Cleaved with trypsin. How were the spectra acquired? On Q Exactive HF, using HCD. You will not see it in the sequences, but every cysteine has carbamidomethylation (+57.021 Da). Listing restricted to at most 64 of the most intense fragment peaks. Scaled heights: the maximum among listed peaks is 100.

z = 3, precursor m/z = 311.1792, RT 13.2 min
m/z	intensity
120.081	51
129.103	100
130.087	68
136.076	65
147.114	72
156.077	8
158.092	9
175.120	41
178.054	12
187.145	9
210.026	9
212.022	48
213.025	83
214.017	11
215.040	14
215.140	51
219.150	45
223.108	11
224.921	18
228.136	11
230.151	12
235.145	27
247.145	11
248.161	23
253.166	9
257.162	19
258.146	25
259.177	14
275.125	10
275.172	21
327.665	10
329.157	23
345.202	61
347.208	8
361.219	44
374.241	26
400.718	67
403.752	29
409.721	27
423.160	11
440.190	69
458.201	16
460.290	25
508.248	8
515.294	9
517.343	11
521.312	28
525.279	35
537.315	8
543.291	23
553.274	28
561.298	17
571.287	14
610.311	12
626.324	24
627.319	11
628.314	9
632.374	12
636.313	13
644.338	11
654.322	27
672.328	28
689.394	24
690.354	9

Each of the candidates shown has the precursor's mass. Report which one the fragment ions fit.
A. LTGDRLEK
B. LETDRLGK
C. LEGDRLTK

LEGDRLTK, labeled C. Series b and y, matched ions: 4 for A, 4 for B and 9 for C.

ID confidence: 99%
Peaks accounted for:
129.103	y1-H2O
130.087	y1-NH3
147.114	y1
215.140	a2
230.151	y2-H2O
248.161	y2
259.177	y4²⁺
329.157	internal GDR
345.202	y6²⁺
400.718	y7-H2O²⁺
409.721	y7²⁺
458.201	internal EGDR
517.343	y4
543.291	a5
553.274	b5-H2O
571.287	b5
632.374	y5
689.394	y6